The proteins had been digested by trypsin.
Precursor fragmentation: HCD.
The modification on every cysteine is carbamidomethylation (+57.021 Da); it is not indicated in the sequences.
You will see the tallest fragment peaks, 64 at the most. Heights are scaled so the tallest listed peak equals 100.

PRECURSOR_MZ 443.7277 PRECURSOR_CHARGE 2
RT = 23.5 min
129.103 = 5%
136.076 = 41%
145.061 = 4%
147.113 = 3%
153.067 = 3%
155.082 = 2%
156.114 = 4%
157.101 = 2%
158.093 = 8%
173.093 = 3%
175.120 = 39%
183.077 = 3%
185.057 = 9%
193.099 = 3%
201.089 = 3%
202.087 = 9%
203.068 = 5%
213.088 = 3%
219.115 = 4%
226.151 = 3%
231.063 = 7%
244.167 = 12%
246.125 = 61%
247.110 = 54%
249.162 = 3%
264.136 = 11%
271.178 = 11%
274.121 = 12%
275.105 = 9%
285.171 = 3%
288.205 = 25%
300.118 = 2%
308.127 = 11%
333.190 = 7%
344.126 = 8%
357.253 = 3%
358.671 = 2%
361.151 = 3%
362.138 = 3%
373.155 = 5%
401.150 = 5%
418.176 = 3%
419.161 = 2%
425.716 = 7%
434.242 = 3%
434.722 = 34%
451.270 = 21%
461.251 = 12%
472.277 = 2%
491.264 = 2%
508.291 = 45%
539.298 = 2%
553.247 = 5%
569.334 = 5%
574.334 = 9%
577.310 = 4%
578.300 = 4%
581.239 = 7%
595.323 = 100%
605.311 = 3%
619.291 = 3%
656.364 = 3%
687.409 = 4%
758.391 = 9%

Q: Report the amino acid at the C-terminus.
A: Residue: arginine (R).

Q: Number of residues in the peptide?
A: 7 residues in total.

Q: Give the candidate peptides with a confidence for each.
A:
  QYSGYLR (prob. 0.99)

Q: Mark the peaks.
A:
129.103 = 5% unknown
136.076 = 41% imm(Y)
145.061 = 4% int. SG
147.113 = 3% unknown
153.067 = 3% unknown
155.082 = 2% unknown
156.114 = 4% unknown
157.101 = 2% unknown
158.093 = 8% y_1-NH3+
173.093 = 3% unknown
175.120 = 39% y_1+
183.077 = 3% unknown
185.057 = 9% unknown
193.099 = 3% unknown
201.089 = 3% unknown
202.087 = 9% unknown
203.068 = 5% unknown
213.088 = 3% unknown
219.115 = 4% unknown
226.151 = 3% unknown
231.063 = 7% unknown
244.167 = 12% unknown
246.125 = 61% unknown
247.110 = 54% unknown
249.162 = 3% unknown
264.136 = 11% a_2+
271.178 = 11% y_2-NH3+
274.121 = 12% b_2-H2O+
275.105 = 9% b_2-NH3+
285.171 = 3% unknown
288.205 = 25% y_2+
300.118 = 2% unknown
308.127 = 11% int. YSG
333.190 = 7% unknown
344.126 = 8% unknown
357.253 = 3% unknown
358.671 = 2% unknown
361.151 = 3% b_3-H2O+
362.138 = 3% b_3-NH3+
373.155 = 5% unknown
401.150 = 5% unknown
418.176 = 3% b_4-H2O+
419.161 = 2% b_4-NH3+
425.716 = 7% unknown
434.242 = 3% y_3-NH3+
434.722 = 34% p-H2O++
451.270 = 21% y_3+
461.251 = 12% unknown
472.277 = 2% unknown
491.264 = 2% y_4-NH3+
508.291 = 45% y_4+
539.298 = 2% unknown
553.247 = 5% unknown
569.334 = 5% unknown
574.334 = 9% unknown
577.310 = 4% y_5-H2O+
578.300 = 4% y_5-NH3+
581.239 = 7% b_5-H2O+
595.323 = 100% y_5+
605.311 = 3% unknown
619.291 = 3% unknown
656.364 = 3% unknown
687.409 = 4% unknown
758.391 = 9% y_6+